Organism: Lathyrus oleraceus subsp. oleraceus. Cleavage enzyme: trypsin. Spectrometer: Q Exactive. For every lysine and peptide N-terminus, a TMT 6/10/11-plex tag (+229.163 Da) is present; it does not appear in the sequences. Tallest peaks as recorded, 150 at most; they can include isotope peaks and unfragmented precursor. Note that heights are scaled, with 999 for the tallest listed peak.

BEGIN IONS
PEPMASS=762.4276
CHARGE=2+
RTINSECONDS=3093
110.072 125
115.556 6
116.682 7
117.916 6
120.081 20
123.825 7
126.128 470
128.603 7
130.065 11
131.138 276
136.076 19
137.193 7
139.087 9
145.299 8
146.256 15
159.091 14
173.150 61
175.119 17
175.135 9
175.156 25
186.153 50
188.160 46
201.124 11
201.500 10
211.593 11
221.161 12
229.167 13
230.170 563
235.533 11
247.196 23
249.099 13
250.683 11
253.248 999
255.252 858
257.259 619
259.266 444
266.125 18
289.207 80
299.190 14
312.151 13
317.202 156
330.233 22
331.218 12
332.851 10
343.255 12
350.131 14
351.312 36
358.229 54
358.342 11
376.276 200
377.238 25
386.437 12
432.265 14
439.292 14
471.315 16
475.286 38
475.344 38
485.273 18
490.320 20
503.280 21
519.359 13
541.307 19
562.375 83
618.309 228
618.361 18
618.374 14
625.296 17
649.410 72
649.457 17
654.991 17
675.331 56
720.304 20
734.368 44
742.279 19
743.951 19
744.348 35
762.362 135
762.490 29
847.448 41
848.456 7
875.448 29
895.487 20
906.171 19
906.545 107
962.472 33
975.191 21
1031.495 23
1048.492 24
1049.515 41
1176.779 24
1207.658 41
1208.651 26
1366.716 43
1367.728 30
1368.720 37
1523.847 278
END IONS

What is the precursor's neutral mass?
1522.841 Da, obtained as 2 × (m/z − 1.00728).

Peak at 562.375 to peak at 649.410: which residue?
Gap 87.035: serine (S), residue mass 87.032.

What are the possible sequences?
SWDGSLSSVK (0.99)

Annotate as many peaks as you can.
y1 376.276, y2 475.344, y3 562.375, y4 649.410, y7 906.545, y9 1207.658, b1 317.202, b2 503.280, b3 618.309, b4 675.331, b6 875.448, b7 962.472, b8 1049.515, b2-H2O 485.273, b5-H2O 744.348, b8-H2O 1031.495, a1 289.207, a2 475.286, a6 847.448, parent 1523.847, Imm-W 159.091, whole tag 230.170, tag reporter 126.128, tag reporter 131.138, a6 M+1 848.456

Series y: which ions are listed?
y1, y2, y3, y4, y7 and y9.

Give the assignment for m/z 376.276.
mz=376.276; ion=y1; description=the last residue (K), charge 1+

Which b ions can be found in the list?
b1, b2, b3, b4, b6, b7 and b8.

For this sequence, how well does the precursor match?
Calc. m/z 762.4271, error +0.6 ppm.